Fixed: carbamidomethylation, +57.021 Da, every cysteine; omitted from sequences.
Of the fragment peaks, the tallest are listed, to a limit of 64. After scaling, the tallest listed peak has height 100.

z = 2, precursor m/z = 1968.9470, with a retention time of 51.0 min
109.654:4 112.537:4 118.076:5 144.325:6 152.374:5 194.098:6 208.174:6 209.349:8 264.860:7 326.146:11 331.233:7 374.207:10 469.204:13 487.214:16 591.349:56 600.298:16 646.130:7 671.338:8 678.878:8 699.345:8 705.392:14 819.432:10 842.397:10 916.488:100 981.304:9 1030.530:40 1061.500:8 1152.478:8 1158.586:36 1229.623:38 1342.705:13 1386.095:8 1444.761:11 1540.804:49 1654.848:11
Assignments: y3+ 331.233, y5+ 591.349, y6+ 705.392, y7+ 819.432, y8+ 916.488, y9+ 1030.530, y11+ 1158.586, y12+ 1229.623, y13+ 1342.705, y15+ 1540.804, y16+ 1654.848, b5+ 487.214, b6+ 600.298, b7+ 671.338, b9+ 842.397, b5-H2O+ 469.204, NPN internal 326.146, PYL internal 374.207, PNNPYL internal 699.345
Best match: SAAEQIANGNTEAALLTDGEYYNPTLAGANPNNPYLAK
Match confidence: fairly confident, 90%
Modifications: none
Calculated monoisotopic mass: 3935.8814 Da
Error: -0.5 ppm
Matched intensity: 81%
Cleavages seen: 15 of 37
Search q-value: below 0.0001
Source protein: Uncharacterized protein (CUB97_09355, A0A2M8MBF3)
Protein positions: 54-91
Organism: Prevotella intermedia

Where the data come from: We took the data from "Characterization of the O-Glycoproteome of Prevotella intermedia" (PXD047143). The sample under study is from Prevotella intermedia ATCC 25611 = DSM 20706. Recorded for this sample: strain: ATCC 25611. Enzymatic digestion was performed using trypsin. The mass spectrometer used for acquisition was Orbitrap Fusion Lumos.